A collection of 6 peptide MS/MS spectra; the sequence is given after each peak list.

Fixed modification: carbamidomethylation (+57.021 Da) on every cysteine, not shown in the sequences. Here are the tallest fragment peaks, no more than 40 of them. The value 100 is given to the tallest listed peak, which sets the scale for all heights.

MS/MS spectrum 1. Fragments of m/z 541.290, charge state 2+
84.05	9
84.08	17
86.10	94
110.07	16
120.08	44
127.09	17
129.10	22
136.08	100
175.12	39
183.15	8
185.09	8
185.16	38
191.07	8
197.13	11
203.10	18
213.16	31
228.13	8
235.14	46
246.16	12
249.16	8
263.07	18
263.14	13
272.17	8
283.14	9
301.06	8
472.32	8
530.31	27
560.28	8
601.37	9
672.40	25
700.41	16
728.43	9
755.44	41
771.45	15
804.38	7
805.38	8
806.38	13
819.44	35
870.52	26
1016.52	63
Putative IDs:
* YVM[Oxidation]AELLAR (prob. 0.99)
Annotated peaks: y1 = 175.12; y2 = 246.16; y4 = 472.32; y5 = 601.37; y6 = 672.40; y7 = 819.44; b2 = 263.14; y7-64 = 755.44; a2 = 235.14; E-18 immonium = 84.05; L/I immonium = 86.10; Y immonium = 136.08

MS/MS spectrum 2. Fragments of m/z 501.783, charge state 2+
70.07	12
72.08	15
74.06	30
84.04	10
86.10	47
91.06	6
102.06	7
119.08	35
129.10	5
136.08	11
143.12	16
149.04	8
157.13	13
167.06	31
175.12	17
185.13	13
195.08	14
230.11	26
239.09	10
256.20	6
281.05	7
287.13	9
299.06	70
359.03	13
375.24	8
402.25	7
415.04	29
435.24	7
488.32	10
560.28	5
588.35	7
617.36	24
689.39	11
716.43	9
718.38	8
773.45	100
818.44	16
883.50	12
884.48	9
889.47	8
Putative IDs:
* TQGVEITVR (prob. 0.99)
Annotated peaks: y1 = 175.12; y3 = 375.24; y4 = 488.32; y5 = 617.36; y6 = 716.43; y7 = 773.45; b2 = 230.11; b3 = 287.13; y8-18 = 883.50; y8-17 = 884.48; a1 = 74.06; V immonium = 72.08; E-18 immonium = 84.04; L/I immonium = 86.10; E immonium = 102.06

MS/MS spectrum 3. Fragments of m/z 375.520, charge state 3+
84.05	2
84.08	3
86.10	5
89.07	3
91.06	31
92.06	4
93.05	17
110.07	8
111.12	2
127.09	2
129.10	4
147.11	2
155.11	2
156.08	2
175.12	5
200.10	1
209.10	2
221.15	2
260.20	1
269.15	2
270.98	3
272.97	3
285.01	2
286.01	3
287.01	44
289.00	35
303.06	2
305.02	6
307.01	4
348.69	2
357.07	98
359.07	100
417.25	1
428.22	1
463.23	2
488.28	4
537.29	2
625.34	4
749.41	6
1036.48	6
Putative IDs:
* AQNDAHALER (prob. 0.90)
Annotated peaks: y1 = 175.12; y3 = 417.25; y4 = 488.28; y5 = 625.34; y6^2 = 348.69; y8^2 = 463.23; b2 = 200.10; y9-17 = 1036.48; E-18 immonium = 84.05; L/I immonium = 86.10; H immonium = 110.07

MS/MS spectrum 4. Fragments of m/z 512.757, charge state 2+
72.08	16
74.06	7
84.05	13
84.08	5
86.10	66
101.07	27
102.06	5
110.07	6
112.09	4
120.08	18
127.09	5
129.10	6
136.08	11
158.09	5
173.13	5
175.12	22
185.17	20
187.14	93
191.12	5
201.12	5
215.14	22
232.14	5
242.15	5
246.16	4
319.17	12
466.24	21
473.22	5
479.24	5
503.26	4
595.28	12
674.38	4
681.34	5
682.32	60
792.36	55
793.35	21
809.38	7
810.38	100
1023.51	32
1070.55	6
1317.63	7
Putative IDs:
* TLQSEFSGR (prob. 0.99)
Annotated peaks: y1 = 175.12; y2 = 232.14; y3 = 319.17; y4 = 466.24; y5 = 595.28; y6 = 682.32; y7 = 810.38; b2 = 215.14; y1-17 = 158.09; y7-18 = 792.36; y7-17 = 793.35; a1 = 74.06; a2 = 187.14; int(LQ) = 242.15; E-18 immonium = 84.05; L/I immonium = 86.10; Q immonium = 101.07; E immonium = 102.06; R-17 immonium = 112.09; F immonium = 120.08

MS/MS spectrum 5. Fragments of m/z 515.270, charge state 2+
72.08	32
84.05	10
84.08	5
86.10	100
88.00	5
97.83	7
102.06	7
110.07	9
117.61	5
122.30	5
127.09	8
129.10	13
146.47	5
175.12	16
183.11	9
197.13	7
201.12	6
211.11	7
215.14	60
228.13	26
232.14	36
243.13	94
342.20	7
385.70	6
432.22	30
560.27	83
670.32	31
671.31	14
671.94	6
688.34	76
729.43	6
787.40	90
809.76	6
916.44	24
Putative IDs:
* LEVQQAEGR (prob. 0.99)
Annotated peaks: y1 = 175.12; y2 = 232.14; y4 = 432.22; y5 = 560.27; y6 = 688.34; y7 = 787.40; y8 = 916.44; b2 = 243.13; b3 = 342.20; y6-18 = 670.32; y6-17 = 671.31; a2 = 215.14; int(VQ) = 228.13; V immonium = 72.08; E-18 immonium = 84.05; L/I immonium = 86.10; E immonium = 102.06

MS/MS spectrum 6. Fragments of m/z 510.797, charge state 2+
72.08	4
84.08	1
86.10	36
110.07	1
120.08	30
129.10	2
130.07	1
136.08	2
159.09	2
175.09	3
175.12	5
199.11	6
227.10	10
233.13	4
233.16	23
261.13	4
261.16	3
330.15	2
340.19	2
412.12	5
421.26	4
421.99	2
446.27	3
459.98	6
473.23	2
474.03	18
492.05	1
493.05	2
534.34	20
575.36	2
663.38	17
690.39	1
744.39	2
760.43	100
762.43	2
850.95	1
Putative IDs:
* LFPELFVR (prob. 0.98)
Annotated peaks: y1 = 175.12; y3 = 421.26; y4 = 534.34; y5 = 663.38; y6 = 760.43; b2 = 261.16; a2 = 233.16; int(PE-28) = 199.11; int(PE) = 227.10; int(PEL) = 340.19; V immonium = 72.08; L/I immonium = 86.10; F immonium = 120.08

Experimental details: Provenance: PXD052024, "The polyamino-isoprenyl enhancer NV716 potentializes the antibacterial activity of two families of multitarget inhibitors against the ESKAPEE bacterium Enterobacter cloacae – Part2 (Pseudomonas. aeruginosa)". Origin (species): Pseudomonas aeruginosa BWHPSA046. Proteins were subjected to digestion with trypsin. MS/MS acquired on Q Exactive Plus. Processing: isotope clusters collapsed and converted to charge 1; other peaks left as measured.